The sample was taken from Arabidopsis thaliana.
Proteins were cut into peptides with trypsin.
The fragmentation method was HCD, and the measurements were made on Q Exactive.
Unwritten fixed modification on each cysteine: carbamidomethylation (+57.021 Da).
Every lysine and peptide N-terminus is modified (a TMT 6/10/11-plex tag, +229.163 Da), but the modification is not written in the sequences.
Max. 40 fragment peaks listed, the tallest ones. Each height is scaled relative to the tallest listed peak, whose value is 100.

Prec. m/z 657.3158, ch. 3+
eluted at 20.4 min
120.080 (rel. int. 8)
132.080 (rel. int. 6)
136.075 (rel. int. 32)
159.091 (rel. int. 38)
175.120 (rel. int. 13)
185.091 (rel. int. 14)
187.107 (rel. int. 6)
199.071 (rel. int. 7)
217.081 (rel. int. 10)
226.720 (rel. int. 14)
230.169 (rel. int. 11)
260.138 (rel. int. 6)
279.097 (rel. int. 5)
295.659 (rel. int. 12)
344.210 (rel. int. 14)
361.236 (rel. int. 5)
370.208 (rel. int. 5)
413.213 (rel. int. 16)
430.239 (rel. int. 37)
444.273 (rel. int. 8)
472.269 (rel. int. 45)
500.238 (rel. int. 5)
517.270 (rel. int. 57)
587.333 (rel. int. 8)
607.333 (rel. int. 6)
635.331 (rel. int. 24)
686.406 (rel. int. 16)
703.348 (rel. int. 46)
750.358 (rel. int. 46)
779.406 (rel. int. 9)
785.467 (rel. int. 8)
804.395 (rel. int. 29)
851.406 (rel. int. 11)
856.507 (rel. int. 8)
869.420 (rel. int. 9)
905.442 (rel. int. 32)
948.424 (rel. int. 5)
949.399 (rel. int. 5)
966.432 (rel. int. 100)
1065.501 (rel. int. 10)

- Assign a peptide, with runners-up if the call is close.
  NQYDTDVTTWSPTGR
Conf.: almost certain, 99%

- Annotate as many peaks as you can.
  immonium Y (136.08); immonium W (159.09); y1 (175.12); SP internal (185.09); DT-H2O internal (199.07); DT internal (217.08); intact tag (230.17); YD internal (279.10); b1 (344.21); y4-NH3 (413.21); y4 (430.24); a2 (444.27); b2 (472.27); y5 (517.27); a3 (607.33); b3 (635.33); y6 (703.35); b4 (750.36); y7 (804.40); b5 (851.41); y8 (905.44); b6-H2O (948.42); b6-NH3 (949.40); b6 (966.43); b7 (1065.50)

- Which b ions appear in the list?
  b1, b2, b3, b4, b5, b6 and b7.

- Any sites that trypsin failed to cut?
  None.

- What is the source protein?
  Proteasome subunit alpha type-1-A (PAF1, P34066), residues 4 to 18; number of other genes with the same peptide: 3.